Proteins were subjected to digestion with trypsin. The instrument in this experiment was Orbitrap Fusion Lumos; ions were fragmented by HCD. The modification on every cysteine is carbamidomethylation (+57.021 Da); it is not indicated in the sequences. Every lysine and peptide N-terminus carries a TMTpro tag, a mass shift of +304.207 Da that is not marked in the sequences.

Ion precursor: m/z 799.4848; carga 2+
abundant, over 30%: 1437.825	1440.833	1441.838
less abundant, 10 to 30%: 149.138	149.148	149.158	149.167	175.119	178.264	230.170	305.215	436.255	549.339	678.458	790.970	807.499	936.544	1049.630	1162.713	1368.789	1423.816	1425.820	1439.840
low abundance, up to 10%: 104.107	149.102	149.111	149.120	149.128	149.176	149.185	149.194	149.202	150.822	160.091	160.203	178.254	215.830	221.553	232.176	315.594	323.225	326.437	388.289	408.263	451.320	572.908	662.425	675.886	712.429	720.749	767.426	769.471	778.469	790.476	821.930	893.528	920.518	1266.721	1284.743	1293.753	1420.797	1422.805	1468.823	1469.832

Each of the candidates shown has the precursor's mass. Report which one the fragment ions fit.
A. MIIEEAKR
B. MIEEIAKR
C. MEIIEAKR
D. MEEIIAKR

A.

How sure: 99%
Explained peaks: [(175.12, "y1"), (305.22, "tag ion"), (408.26, "a1"), (436.26, "b1"), (549.34, "b2"), (662.43, "b3"), (678.46, "y3"), (712.43, "b7(2+)"), (790.48, "p-H2O(2+)"), (790.97, "p-NH3(2+)"), (807.50, "y4"), (920.52, "b5"), (936.54, "y5"), (1049.63, "y6"), (1162.71, "y7")]